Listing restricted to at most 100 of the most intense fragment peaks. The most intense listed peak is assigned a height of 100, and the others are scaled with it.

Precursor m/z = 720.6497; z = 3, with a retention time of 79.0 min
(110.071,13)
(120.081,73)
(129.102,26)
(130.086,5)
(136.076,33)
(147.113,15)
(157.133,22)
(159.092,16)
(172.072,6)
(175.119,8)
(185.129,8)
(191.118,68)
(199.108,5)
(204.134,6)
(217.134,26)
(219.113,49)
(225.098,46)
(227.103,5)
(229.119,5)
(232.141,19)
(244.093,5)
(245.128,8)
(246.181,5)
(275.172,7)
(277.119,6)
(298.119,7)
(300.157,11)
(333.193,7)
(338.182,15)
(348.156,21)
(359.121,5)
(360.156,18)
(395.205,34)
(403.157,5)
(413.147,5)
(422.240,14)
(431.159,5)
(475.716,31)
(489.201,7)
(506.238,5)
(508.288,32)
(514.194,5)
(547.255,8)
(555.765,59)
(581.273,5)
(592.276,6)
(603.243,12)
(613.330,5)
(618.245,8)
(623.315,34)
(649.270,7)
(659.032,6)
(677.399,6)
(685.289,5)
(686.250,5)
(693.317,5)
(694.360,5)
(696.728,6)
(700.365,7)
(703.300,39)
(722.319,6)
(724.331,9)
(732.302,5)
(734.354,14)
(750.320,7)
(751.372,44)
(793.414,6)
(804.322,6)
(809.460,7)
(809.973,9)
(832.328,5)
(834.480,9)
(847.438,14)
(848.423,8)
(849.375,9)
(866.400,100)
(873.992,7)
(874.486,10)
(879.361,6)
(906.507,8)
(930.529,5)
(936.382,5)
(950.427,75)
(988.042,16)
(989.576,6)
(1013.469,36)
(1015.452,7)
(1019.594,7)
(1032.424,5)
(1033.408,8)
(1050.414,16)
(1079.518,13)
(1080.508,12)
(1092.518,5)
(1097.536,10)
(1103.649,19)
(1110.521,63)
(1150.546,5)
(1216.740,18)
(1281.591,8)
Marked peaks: y1 (175.119) | y2 (232.141) | y3 (395.205) | y4 (508.288) | y5 (623.315) | y6 (751.372) | y7 (866.400) | y8 (1013.469) | y9 (1110.521) | y9^2+ (555.765) | y11 (1281.591) | b2 (219.113) | b3 (348.156) | b7 (879.361) | b8 (936.382) | b9 (1050.414) | y6-NH3 (734.354) | y7-NH3 (849.375) | y9-H2O (1092.518) | y9-NH3^2+ (547.255) | b6-H2O (732.302) | a2 (191.118) | int GN (172.072) | int PF-CO (217.134) | int DI (229.119) | int DQ (244.093) | int PF (245.128) | int FE (277.119) | int DQD (359.121) | int PFD (360.156) | int EWD-H2O (413.147) | int EWD (431.159) | int PFDQD (603.243) | imm(F) (120.081) | imm(Y) (136.076) | imm(W) (159.092)
Candidate: AFEWDTEGNPFDQDIYGR (high, 99%)
Monoisotopic mass: 2158.9232 Da
Explained intensity: 55%
From protein: Serpin H1 (Serpinh1, P19324)
Species: Mus musculus
Observed mass: 2158.927 Da
Specificity: one end was not made by the enzyme

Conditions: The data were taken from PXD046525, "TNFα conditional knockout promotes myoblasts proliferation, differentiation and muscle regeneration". Sample: Mus musculus. Conditions of this sample: material: primary myoblasts; genotype: floxed control (Tnf flox); time: 2 days differentiation; extract: nuclear protein fraction. Proteins were digested with trypsin. Spectra from Orbitrap Exploris 480, fragmentation method HCD.